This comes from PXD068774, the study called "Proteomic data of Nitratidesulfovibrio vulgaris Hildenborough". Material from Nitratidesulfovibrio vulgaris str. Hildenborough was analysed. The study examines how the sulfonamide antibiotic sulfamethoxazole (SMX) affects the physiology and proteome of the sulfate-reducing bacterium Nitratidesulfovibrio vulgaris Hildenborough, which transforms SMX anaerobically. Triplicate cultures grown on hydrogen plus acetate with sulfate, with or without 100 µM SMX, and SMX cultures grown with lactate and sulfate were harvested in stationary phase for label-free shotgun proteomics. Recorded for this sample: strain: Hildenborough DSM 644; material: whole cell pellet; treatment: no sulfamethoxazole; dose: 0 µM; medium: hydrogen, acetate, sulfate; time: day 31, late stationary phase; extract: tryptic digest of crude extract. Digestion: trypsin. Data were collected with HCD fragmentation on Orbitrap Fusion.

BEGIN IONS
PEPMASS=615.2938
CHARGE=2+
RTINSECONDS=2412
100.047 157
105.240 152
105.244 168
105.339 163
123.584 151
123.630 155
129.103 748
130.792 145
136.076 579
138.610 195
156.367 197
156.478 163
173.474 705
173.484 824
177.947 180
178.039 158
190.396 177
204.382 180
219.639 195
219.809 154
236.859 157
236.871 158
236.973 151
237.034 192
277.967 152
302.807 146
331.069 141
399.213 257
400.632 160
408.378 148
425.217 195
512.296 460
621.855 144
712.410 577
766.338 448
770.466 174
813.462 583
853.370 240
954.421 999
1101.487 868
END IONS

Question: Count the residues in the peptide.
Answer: Peptide length = 10 residues.

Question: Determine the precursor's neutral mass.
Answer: It is 1228.573 Da, since (m/z − 1.00728) × 2 gives that value.

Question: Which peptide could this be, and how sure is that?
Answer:
* KFTSPEDYSR	0.99

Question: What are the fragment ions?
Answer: 136.076 Imm-Y, 425.217 y3+, 766.338 y6+, 853.370 y7+, 954.421 y8+, 1101.487 y9+